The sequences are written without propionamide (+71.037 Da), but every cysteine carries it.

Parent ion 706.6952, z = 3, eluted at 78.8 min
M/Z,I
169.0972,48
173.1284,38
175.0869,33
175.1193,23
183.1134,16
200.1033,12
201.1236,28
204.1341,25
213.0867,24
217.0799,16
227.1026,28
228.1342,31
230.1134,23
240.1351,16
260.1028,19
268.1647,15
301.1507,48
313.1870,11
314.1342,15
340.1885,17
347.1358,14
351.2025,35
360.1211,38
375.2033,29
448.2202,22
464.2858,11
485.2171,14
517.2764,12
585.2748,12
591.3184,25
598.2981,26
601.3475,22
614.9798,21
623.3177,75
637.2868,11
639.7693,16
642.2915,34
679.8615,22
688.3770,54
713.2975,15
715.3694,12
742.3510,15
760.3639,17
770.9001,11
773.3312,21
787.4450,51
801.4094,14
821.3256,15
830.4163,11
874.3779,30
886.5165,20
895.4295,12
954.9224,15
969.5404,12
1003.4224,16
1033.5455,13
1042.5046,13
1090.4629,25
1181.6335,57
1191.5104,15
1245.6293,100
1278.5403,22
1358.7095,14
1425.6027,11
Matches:
1. ISGW[Oxidation]TQALPDM[Oxidation]VVSHLFGK	70%
2. anything else	30%
Neutral mass: 2117.064 Da
Matched peaks:
  204.13 y2
  351.20 y3
  464.29 y4
  601.35 y5
  688.38 y6
  787.45 y7
  886.52 y8
  1033.55 y9
  517.28 y9^2+
  1245.63 y11
  623.32 y11^2+
  1358.71 y12
  679.86 y12^2+
  715.37 y13^2+
  201.12 b2
  760.36 b7
  1181.63 y11-CH4SO
  591.32 y11-CH4SO^2+
  770.90 y14-NH3^2+
  183.11 b2-H2O
  240.14 b3-H2O
  742.35 b7-H2O
  173.13 a2
  301.15 internal TQA
  313.19 internal QAL
  347.14 internal SGW[Oxidation]
  360.12 internal PDM[Oxidation]

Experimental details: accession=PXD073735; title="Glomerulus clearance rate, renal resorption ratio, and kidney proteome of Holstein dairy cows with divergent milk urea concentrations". Sample from Bos taurus. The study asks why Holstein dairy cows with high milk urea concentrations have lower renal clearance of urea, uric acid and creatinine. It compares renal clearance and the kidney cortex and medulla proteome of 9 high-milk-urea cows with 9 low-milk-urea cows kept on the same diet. Experimental condition: strain: German Holstein; material: kidney cortex and medulla; medium: total mixed ration, 15% crude protein. Digested with trypsin. The mass spectrometer used for acquisition was Q Exactive HF.